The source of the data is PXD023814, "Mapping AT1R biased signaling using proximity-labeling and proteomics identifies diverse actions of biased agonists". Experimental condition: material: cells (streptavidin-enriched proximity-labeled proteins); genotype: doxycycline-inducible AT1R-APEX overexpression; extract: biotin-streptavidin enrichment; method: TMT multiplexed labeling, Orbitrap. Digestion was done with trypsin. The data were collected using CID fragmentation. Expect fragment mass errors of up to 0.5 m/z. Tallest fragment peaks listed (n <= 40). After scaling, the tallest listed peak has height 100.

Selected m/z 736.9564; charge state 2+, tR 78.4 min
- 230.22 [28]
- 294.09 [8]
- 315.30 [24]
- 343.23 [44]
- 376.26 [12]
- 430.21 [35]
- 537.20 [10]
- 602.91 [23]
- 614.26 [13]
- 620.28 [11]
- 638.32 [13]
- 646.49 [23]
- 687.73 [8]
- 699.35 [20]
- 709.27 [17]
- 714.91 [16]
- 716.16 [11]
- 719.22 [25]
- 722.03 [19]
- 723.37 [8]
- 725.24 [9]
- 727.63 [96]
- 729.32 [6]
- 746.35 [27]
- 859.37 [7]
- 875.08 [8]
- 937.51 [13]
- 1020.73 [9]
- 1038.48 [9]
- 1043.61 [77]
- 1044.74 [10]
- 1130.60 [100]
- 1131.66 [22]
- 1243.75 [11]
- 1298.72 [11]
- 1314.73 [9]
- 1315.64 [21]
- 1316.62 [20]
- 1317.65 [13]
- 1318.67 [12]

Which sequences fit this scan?
[+229.1629]-ISPSIPITFLR
Confidence: 0.99

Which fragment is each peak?
- 315.30: a1
- 343.23: b1
- 430.21: b2
- 614.26: b4
- 699.35: a5
- 727.63: precursor-H2O++
- 729.32: y6-NH3
- 746.35: y6
- 859.37: y7
- 937.51: b7
- 1038.48: b8
- 1043.61: y9
- 1044.74: y9 iso1
- 1130.60: y10
- 1131.66: y10 iso1
- 1298.72: b10

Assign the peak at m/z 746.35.
The m/z 746.35 peak is y6, meaning the last 6 residues (PITFLR), charge 1+.

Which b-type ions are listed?
b1, b2, b4, b7, b8 and b10.

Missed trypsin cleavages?
Zero.

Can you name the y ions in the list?
y6, y7, y9 and y10.